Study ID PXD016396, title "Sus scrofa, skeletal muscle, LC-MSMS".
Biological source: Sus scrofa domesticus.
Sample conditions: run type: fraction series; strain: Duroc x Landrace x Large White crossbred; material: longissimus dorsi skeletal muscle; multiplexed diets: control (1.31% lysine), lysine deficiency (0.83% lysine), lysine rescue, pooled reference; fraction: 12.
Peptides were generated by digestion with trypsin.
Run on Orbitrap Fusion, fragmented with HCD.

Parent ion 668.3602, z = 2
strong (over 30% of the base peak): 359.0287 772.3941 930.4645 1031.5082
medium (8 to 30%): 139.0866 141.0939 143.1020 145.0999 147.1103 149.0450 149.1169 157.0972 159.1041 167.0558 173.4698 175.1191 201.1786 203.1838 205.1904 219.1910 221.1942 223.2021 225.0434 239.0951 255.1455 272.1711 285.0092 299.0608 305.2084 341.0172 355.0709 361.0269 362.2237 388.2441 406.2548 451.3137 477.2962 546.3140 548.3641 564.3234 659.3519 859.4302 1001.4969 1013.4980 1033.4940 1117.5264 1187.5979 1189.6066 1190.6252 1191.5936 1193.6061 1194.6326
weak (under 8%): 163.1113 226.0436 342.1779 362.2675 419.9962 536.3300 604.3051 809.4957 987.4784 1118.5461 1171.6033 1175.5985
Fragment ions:
ion	m/z
y1+ +R	175.1191
y2+ +P	272.1711
y6+	604.3051
y8+ +PA	772.3941
y9+ +S	859.4302
y10+ +A	930.4645
b1+ +(itraq8)-T	406.2548
b2+ +A	477.2962
b3+ +S	564.3234
y2-NH3+	255.1455
y3-NH3+	342.1779
b3-H2O+	546.3140
a3+	536.3300
precursor-H2O++	659.3519
Matches:
- (itraq8)-TASPASSASPR (secure)
Mods: an iTRAQ 8-plex tag on the N-terminus | Monoisotopic mass: 1334.7097 Da | Matched intensity: 24% | Order not fixed by the main ion series: P4-A5, S6-S9